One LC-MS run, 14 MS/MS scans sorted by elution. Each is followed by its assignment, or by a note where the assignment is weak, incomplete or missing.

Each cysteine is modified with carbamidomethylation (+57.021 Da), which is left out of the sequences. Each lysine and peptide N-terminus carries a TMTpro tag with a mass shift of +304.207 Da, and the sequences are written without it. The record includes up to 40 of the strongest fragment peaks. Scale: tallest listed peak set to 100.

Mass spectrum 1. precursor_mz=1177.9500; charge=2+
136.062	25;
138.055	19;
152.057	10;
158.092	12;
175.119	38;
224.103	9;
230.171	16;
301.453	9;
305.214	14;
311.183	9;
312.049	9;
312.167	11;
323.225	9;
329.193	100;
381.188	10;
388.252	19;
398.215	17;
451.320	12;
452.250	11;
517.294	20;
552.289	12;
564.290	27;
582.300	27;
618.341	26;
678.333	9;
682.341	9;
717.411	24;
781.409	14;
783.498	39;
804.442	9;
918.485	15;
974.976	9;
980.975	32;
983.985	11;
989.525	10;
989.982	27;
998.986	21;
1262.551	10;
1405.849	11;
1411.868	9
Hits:
1) M[Oxidation]ETVS[Phospho]NASSS[Phospho]SNPSS[Phospho]PGR (outside chance)
2) M[Oxidation]ETVS[Phospho]NAS[Phospho]SSSNPSS[Phospho]PGR (outside chance)
3) M[Oxidation]ETVS[Phospho]NASS[Phospho]SSNPSS[Phospho]PGR (outside chance)
4) M[Oxidation]ETVS[Phospho]NASSSS[Phospho]NPSS[Phospho]PGR (outside chance)
Localization is not certain.
What each peak is for the leading candidate:
y1-NH3 158.092
y1 175.119
cleaved tag 305.214
y3-H2O 311.183
y3-NH3 312.167
y3 329.193
y4-H3PO4 398.215
b1 452.250
b2-CH4SO 517.294
y6-H3PO4 582.300
b3-CH4SO 618.341
b3 682.341
b4-CH4SO 717.411
b4 781.409

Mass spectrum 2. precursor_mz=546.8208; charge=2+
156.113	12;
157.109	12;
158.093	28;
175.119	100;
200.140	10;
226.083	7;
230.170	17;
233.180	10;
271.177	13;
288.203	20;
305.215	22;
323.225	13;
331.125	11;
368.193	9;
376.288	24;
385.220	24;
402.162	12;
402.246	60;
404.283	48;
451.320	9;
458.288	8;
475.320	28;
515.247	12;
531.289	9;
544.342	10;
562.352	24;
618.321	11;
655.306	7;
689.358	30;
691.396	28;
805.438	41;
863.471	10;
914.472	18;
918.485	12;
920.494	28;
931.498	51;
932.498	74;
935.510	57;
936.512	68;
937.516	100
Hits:
1) VGQSEIR (uncertain)
2) VAQ[Deamidated]NSIR (outside chance)
3) AVSEQVR (outside chance)
More than one sequence is compatible with the scan.
What each peak is for the leading candidate:
y1-H2O 157.109
y1-NH3 158.093
y1 175.119
y2-NH3 271.177
y2 288.203
cleaved tag 305.215
a1 376.288
internal GQSE 402.162
b1 404.283
y6 689.358
b5 805.438

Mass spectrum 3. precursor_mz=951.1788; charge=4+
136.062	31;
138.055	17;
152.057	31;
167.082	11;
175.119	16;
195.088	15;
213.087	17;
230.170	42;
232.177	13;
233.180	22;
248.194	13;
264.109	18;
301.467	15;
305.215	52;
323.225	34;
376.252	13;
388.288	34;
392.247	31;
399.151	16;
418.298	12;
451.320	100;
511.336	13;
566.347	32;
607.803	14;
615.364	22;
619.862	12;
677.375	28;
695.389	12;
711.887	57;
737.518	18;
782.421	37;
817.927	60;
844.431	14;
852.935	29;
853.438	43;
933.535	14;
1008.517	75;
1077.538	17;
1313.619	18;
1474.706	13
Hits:
1) KGLNGCDS[Phospho]PDPDADDSVGHS[Phospho]PESEDK as its M+1 isotope (secure)
Formula: C132[13C]21H243N35[15N]6O64P2S
Protein: Myocyte-specific enhancer factor 2C (Mef2c, Q8CFN5)
Organism: Mus musculus
What each peak is:
internal GH 195.088
internal PD 213.087
cleaved tag 305.215
internal DPDA 399.151
y1 451.320
b4++ 511.336
y2 566.347
y8-H3PO4++ 607.803
b6++ 619.862
b7++ 677.375
y3 695.389
b8-H3PO4++ 711.887
b1 737.518
y4 782.421
b10-H3PO4++ 817.927
y6 1008.517
y7-H3PO4 1077.538

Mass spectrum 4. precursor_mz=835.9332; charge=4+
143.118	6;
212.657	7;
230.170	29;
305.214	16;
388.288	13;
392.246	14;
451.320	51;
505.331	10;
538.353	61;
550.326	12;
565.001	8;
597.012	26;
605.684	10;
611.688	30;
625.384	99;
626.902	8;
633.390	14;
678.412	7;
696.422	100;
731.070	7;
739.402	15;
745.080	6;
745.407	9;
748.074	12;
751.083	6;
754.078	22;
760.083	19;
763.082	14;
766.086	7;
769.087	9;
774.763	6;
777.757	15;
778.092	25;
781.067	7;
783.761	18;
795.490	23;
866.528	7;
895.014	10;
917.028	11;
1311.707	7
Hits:
1) SIQS[Phospho]VKTSRDAS[Phospho]PSSSSAVASSK as its M+1 isotope (outside chance)
2) SIQSVKTS[Phospho]RDAS[Phospho]PSSSSAVASSK as its M+1 isotope (outside chance)
3) SIQSVKT[Phospho]SRDAS[Phospho]PSSSSAVASSK as its M+1 isotope (outside chance)
4) SIQS[Phospho]VKTS[Phospho]RDASPSSSSAVASSK as its M+1 isotope (outside chance)
Localization is not certain.
What each peak is for the leading candidate:
cleaved tag 305.214
b1 392.246
y1 451.320
b2 505.331
y2 538.353
y3 625.384
b3 633.390
y4-H2O 678.412
y4 696.422
y5 795.490
y6 866.528
y11 1311.707

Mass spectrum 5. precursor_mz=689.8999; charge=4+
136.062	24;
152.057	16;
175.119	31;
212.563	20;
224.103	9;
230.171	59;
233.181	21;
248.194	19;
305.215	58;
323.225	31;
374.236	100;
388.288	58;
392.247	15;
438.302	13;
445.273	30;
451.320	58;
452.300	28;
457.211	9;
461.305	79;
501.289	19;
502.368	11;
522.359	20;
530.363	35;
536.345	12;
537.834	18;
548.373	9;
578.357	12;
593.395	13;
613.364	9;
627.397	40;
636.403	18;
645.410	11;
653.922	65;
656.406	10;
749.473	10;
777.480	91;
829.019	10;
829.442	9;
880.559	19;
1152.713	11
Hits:
1) S[Phospho]PKPAVT[Phospho]PKPSAAK as its M+1 isotope (secure)
Formula: C94[13C]28H209N21[15N]8O36P2
Protein: Nucleolar and coiled-body phosphoprotein 1 (Nolc1, E9Q5C9)
Organism: Mus musculus
What each peak is:
cleaved tag 305.215
y1 451.320
b3-H3PO4++ 452.300
b3++ 501.289
y2 522.359
b5-H3PO4++ 536.345
y3 593.395
y7-NH3++ 645.410
y7++ 653.922
y5 777.480
y11-H3PO4++ 829.019

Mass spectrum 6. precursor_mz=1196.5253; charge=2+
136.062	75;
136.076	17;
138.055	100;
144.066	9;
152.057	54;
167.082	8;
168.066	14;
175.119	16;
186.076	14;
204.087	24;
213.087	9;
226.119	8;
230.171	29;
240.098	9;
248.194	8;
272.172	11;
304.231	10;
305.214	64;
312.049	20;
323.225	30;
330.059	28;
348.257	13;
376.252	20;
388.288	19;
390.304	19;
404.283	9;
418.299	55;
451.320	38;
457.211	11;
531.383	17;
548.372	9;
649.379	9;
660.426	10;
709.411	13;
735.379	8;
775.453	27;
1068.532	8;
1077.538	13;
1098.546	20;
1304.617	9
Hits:
1) LLEDS[Phospho]ESEDEAPPS[Phospho]RPR as its M+1 isotope (favoured)
2) LLEDSES[Phospho]EDEAPPS[Phospho]RPR as its M+1 isotope (outside chance)
Localization is not certain.
What each peak is for the leading candidate:
y1 175.119
y2 272.172
cleaved tag 305.214
a1 390.304
b1 418.299
b2 531.383
b3 660.426
b4 775.453
b9-H3PO4 1304.617

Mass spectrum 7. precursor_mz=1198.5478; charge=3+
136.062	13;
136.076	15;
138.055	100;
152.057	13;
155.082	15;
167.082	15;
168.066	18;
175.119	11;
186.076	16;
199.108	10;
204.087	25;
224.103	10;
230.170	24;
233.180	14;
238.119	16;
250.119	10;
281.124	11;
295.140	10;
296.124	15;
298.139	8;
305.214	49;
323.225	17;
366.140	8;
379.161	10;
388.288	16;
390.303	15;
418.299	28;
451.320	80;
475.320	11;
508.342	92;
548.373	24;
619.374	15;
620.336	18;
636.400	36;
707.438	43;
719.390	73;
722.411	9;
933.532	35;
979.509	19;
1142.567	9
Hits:
1) LGEDPYYT[Phospho]EN[Deamidated]GGGQGYSSGPGASPETQGK as its M+1 isotope (favoured)
2) LGEDPYYTENGGGQGYSSGPGAS[Phospho]PETQGK as its M+2 isotope (outside chance)
What each peak is for the leading candidate:
imm(Y) 136.076
internal GP 155.082
cleaved tag 305.214
a1 390.303
b1 418.299
y1 451.320
b2 475.320
y2 508.342
y3-NH3 619.374
y3 636.400
b4 719.390
b6 979.509
b7 1142.567

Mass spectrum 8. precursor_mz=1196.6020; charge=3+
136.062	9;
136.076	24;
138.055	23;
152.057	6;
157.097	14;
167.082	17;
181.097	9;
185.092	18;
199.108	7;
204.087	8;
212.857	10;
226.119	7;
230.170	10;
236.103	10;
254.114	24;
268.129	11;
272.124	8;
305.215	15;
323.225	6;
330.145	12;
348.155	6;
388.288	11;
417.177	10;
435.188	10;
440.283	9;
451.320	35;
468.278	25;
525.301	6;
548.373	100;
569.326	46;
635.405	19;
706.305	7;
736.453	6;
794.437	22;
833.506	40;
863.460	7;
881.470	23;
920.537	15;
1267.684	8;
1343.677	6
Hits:
1) YTPQSPTYTPSSPSYSPSSPSYSPTSPK as its M+1 isotope (probable)
Formula: C149[13C]14H242N32[15N]4O54
Protein: DNA-directed RNA polymerase II subunit RPB1 (Polr2a, P08775)
Organism: Mus musculus
What each peak is:
imm(Y) 136.076
internal SP-CO 157.097
internal SP-H2O 167.082
internal TP-H2O 181.097
internal SP 185.092
internal TP 199.108
internal PQ 226.119
internal PSS-H2O 254.114
internal PSS 272.124
cleaved tag 305.215
internal PSY-H2O 330.145
internal PSY 348.155
internal SPSY 435.188
a1 440.283
y1 451.320
b1 468.278
y2 548.373
b2 569.326
y3 635.405
y4 736.453
b4 794.437
y5 833.506
b5-H2O 863.460
b5 881.470
y6 920.537
y9 1267.684
b9 1343.677

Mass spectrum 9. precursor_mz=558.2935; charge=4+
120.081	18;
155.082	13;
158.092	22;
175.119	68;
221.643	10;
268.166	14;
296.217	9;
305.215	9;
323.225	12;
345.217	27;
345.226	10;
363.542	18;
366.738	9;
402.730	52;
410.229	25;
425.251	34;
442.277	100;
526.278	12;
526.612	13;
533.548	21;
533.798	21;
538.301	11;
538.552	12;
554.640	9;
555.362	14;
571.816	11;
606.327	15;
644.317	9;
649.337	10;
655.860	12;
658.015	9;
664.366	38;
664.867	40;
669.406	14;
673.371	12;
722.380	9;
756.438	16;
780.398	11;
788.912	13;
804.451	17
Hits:
1) RLDDQRAS[Phospho]FSNLPGLR as its M+1 isotope (probable)
2) RLDDQRASFS[Phospho]NLPGLR as its M+1 isotope (outside chance)
Localization is not certain.
Formula: C86[13C]7H155N28[15N]2O31P
Protein: G-protein-signaling modulator 2 (Gpsm2, Q8VDU0)
Organism: Mus musculus
What each peak is for the leading candidate:
imm(F) 120.081
internal PG 155.082
y1-NH3 158.092
y1 175.119
y4++ 221.643
internal LPG 268.166
cleaved tag 305.215
b3++ 345.217
y3 345.226
b6+++ 363.542
b4++ 402.730
y4-NH3 425.251
y4 442.277
prec-H3PO4++++ 533.548
prec-H3PO4++++ isotope 533.798
y5 555.362
b7-NH3++ 571.816
y12-H3PO4++ 664.366
y12-H3PO4++ isotope 664.867
y6 669.406
y7 756.438
b11-H3PO4++ 788.912
b4 804.451

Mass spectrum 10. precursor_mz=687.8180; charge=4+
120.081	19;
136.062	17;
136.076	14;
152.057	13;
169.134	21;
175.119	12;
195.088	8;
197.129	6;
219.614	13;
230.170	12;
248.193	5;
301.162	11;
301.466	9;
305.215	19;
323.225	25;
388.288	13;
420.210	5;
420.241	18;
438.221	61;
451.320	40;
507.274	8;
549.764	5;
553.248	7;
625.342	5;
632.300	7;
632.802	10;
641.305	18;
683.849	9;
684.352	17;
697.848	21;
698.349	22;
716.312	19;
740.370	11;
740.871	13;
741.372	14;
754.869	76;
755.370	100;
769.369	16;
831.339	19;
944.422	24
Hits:
1) DSFDDRGPSLNPVLDYDHGS[Phospho]R as its M+2 isotope (secure)
Formula: C108[13C]7H174N31[15N]2O43P
What each peak is:
imm(F) 120.081
imm(Y) 136.076
internal PV-CO 169.134
y1 175.119
internal HG 195.088
internal PV 197.129
y4-H3PO4++ 219.614
y3-H3PO4 301.162
cleaved tag 305.215
b1 420.241
y4-H3PO4 438.221
b2 507.274
y5-H3PO4 553.248
b9-H2O++ 632.300
b9-H2O++ isotope 632.802
b9++ 641.305
b10++ 697.848
b10++ isotope 698.349
y6-H3PO4 716.312
a4 741.372
b11++ 754.869
b11++ isotope 755.370
b4 769.369
y7-H3PO4 831.339
y8-H3PO4 944.422

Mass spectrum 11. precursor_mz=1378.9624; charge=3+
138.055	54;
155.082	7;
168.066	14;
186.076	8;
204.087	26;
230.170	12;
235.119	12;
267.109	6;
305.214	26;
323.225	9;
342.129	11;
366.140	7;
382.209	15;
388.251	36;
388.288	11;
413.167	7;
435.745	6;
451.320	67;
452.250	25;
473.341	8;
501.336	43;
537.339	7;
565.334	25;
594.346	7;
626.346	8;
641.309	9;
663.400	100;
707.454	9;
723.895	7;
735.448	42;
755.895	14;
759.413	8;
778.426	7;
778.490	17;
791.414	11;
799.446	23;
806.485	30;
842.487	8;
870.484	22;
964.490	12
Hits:
1) M[Oxidation]LPHAPGVQMQAIPEDAVHEDS[Phospho]GDEDGEDPDK as its M+1 isotope (probable)
Formula: C158[13C]14H268N41[15N]4O66PS2
Protein: Histone deacetylase 2 (Hdac2, P70288)
Organism: Mus musculus
What each peak is:
internal PG 155.082
internal PH 235.119
internal HE 267.109
cleaved tag 305.214
internal PED 342.129
internal PGVQ 382.209
internal PEDA 413.167
b5++ 435.745
y1 451.320
b1 452.250
b2-CH4SO 501.336
a2 537.339
b2 565.334
b9++ 626.346
internal PGVQMQ 641.309
y3 663.400
b4-CH4SO 735.448
b11++ 755.895
y4 778.426
b12++ 791.414
b4 799.446
b5-CH4SO 806.485
a5 842.487
b5 870.484
y6 964.490

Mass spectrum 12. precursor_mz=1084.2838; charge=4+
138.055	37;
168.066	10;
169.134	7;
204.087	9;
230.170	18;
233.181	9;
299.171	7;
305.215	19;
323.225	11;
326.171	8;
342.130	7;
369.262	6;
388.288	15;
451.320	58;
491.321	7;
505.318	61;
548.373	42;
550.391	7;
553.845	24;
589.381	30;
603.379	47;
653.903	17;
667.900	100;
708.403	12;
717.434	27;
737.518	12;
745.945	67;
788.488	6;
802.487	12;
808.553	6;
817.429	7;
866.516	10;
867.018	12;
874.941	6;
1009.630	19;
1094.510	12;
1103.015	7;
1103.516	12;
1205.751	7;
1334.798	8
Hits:
1) KASNPVEVGIQVT[Phospho]PEDDDCLSTSS[Phospho]RGICPK as its M+2 isotope (outside chance)
2) KASNPVEVGIQVT[Phospho]PEDDDCLSTS[Phospho]SRGICPK as its M+2 isotope (outside chance)
3) KASNPVEVGIQVT[Phospho]PEDDDCLS[Phospho]TSSRGICPK as its M+2 isotope (outside chance)
4) KASNPVEVGIQVT[Phospho]PEDDDCLST[Phospho]SSRGICPK as its M+2 isotope (outside chance)
Localization is not certain.
What each peak is for the leading candidate:
internal GIQ 299.171
cleaved tag 305.215
internal PVE 326.171
internal PED 342.130
b1++ 369.262
y1 451.320
b4++ 505.318
y2 548.373
b5++ 553.845
b6++ 603.379
b7++ 667.900
y3 708.403
b8++ 717.434
b1 737.518
b9++ 745.945
b10++ 802.487
b2 808.553
b11++ 866.516
b11++ isotope 867.018
b4 1009.630
b6 1205.751
b7 1334.798

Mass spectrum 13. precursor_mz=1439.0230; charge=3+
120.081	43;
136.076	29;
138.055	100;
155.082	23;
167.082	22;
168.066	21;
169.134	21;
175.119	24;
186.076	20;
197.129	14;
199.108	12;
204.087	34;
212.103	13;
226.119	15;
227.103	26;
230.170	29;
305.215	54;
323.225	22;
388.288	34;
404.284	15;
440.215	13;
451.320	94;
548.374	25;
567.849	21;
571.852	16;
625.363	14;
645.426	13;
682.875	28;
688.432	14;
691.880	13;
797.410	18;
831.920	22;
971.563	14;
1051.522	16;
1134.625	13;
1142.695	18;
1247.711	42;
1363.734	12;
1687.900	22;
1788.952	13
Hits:
1) RKGS[Phospho]DDDGGDS[Phospho]PVQDIDTPEVDLYQLQVNTLR as its M+1 isotope (favoured)
2) RKGS[Phospho]DDDGGDSPVQDIDT[Phospho]PEVDLYQLQVNTLR as its M+1 isotope (outside chance)
Localization is not certain.
Protein: Histone deacetylase complex subunit SAP30 (Sap30, O88574)
Organism: Mus musculus
What each peak is for the leading candidate:
imm(Y) 136.076
y1 175.119
cleaved tag 305.215
internal PVQD 440.215
b5-H3PO4++ 567.849
b6-H3PO4++ 625.363
b7-H3PO4++ 682.875
b10-H3PO4++ 797.410
y8 971.563
y9 1134.625
y10 1247.711
y14 1687.900
y15 1788.952

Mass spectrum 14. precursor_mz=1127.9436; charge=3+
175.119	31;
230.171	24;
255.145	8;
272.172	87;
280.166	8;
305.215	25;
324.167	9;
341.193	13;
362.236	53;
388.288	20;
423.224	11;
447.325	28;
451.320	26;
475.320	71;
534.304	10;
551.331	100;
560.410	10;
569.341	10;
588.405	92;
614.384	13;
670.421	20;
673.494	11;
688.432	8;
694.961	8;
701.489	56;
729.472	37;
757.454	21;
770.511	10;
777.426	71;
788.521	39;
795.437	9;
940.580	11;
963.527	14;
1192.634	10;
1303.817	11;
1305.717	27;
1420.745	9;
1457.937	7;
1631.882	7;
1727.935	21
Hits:
1) GILISPAKS[Phospho]PPIDLTQSVPEPLS[Phospho]PR as its M+1 isotope (secure)
Formula: C134[13C]14H250N32[15N]4O48P2
Protein: Structure-specific endonuclease subunit SLX4 (Slx4, Q6P1D7)
Organism: Mus musculus
What each peak is:
y1 175.119
y2-NH3 255.145
y2 272.172
cleaved tag 305.215
y3-H3PO4 341.193
b1 362.236
internal PPID 423.224
a2 447.325
b2 475.320
y5-H3PO4 551.331
a3 560.410
b3 588.405
a4 673.494
internal SPAK 688.432
b8++ 694.961
b4 701.489
b9-H3PO4++ 729.472
b5-H2O 770.511
y7-H3PO4 777.426
b5 788.521
b13-H3PO4++ 940.580
y9-H3PO4 963.527
y11-H3PO4 1192.634
y12-H3PO4 1305.717
y13-H3PO4 1420.745
b9-H3PO4 1457.937
y16-H3PO4 1727.935

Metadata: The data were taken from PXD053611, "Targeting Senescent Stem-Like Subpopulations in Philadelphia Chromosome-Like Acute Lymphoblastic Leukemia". This one is from Mus musculus. The study looks for mechanisms of therapeutic escape in CRLF2-rearranged Ph-like acute lymphoblastic leukemia patient-derived xenografts treated in vivo with the JAK inhibitor ruxolitinib. Leukemia cells harvested at five treatment timepoints from two xenograft models were combined in one TMT16 phosphoproteomics pool. The pool was fractionated, and each run is one fraction. Conditions of this sample: run type: fraction series; material: leukemia cells from xenograft; health: CRLF2-rearranged Ph-like B-cell acute lymphoblastic leukemia; treatment: ruxolitinib in vivo; extract: TiO2 phosphopeptide enrichment; mixed channels: ruxolitinib 0, 3, 7, 28, 56 days in two xenograft models; fraction: 11. The peptides come from proteins digested with trypsin. Instrument and fragmentation method: Q Exactive HF, HCD.